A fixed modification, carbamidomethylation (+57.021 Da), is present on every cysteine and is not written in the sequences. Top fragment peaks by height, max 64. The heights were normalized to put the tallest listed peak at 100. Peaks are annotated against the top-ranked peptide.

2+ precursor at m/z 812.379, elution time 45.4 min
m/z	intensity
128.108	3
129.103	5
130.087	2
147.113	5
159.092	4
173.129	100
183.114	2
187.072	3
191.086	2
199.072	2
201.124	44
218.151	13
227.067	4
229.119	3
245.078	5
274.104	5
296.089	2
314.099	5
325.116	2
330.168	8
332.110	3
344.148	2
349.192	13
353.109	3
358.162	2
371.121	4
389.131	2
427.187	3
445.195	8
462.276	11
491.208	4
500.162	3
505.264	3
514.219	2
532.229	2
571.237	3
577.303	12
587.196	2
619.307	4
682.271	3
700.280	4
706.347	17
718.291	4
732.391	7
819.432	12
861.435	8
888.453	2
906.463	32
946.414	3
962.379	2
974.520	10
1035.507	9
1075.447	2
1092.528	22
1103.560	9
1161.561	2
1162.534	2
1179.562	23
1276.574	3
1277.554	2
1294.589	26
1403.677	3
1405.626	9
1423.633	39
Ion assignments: 147.11: y1 +K, 218.15: y2 +A, 349.19: y3 +M, 462.28: y4 +L, 577.30: y5 +D, 706.35: y6 +E, 819.43: y7 +L, 906.46: y8 +S, 1035.51: y9 +E, 1092.53: y10 +G, 1179.56: y11 +S, 1294.59: y12 +D, 1423.63: y13 +E, 201.12: b2 +TV, 330.17: b3 +E, 445.20: b4 +D, 532.23: b5 +S, 718.29: b7 +GE, 129.10: y1-H2O, 130.09: y1-NH3, 888.45: y8-H2O, 1161.56: y11-H2O, 1162.53: y11-NH3, 1276.57: y12-H2O, 1277.55: y12-NH3, 1405.63: y13-H2O, 183.11: b2-H2O, 427.19: b4-H2O, 514.22: b5-H2O, 571.24: b6-H2O, 700.28: b7-H2O, 173.13: a2, 187.07: internal GE, 227.07: internal ED-H2O, 229.12: internal VE, 245.08: internal ED, 274.10: internal SGE, 314.10: internal EDS-H2O, 332.11: internal EDS, 344.15: internal VED, 358.16: internal LED, 389.13: internal EDSG
Candidates: {"TVEDSGESLEDLMAK": "99%"}
Mods: none
Calculated mass: 1622.7345 Da
Residues the ladder does not order: T1-V2

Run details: Organism: Homo sapiens. These are HCD spectra.